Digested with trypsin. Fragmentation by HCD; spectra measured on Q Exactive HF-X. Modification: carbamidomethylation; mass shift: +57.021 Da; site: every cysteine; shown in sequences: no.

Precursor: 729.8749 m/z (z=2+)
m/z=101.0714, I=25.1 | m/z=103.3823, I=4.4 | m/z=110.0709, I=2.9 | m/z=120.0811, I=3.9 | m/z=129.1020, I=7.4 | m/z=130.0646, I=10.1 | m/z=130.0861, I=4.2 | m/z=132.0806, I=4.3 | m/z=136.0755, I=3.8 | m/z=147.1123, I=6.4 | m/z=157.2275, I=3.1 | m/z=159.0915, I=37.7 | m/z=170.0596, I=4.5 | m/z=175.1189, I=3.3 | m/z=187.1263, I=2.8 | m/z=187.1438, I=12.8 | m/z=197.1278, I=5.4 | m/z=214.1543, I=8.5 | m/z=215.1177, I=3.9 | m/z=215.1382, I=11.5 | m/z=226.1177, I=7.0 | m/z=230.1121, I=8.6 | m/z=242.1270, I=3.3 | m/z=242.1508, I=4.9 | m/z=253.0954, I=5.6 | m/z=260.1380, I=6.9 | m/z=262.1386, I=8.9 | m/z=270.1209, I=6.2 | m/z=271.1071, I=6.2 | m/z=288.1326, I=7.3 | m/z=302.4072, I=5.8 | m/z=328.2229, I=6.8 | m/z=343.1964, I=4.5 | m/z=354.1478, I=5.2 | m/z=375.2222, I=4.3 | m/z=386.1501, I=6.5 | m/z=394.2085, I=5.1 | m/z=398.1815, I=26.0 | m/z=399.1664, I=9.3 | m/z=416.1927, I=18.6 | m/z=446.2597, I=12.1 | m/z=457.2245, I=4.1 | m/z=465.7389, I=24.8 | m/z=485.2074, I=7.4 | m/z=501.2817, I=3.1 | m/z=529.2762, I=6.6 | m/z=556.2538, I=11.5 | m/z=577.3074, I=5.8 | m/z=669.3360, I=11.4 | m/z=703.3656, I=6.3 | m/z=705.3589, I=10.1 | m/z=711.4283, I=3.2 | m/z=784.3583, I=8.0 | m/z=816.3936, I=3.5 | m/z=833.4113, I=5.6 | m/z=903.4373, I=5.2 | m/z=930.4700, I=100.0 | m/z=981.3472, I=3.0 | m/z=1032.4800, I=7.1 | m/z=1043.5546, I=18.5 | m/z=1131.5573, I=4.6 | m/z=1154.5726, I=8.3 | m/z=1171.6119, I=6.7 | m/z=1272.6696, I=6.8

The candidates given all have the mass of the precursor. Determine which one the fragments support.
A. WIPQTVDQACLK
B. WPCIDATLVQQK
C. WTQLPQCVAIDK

Choice C (WTQLPQCVAIDK). Matched b and y ions per candidate: 3 for A, 2 for B and 14 for C.

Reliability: 99%
Ions assigned: 101.0714 = imm Q; 129.1020 = y1-H2O; 130.0861 = y1-NH3; 147.1123 = y1; 159.0915 = imm W; 214.1543 = int. QL-CO; 226.1177 = int. PQ; 230.1121 = int. TQ; 242.1508 = int. QL; 260.1380 = a2; 262.1386 = y2; 270.1209 = b2-H2O; 288.1326 = b2; 343.1964 = int. TQL; 375.2222 = y3; 386.1501 = int. PQC; 398.1815 = b3-H2O; 399.1664 = b3-NH3; 416.1927 = b3; 446.2597 = y4; 457.2245 = y8-NH3++; 465.7389 = y8++; 501.2817 = a4; 529.2762 = b4; 556.2538 = int. PQCVA; 577.3074 = y10-H2O++; 669.3360 = int. PQCVAI; 705.3589 = y6; 816.3936 = y7-NH3; 833.4113 = y7; 930.4700 = y8; 1043.5546 = y9; 1171.6119 = y10; 1272.6696 = y11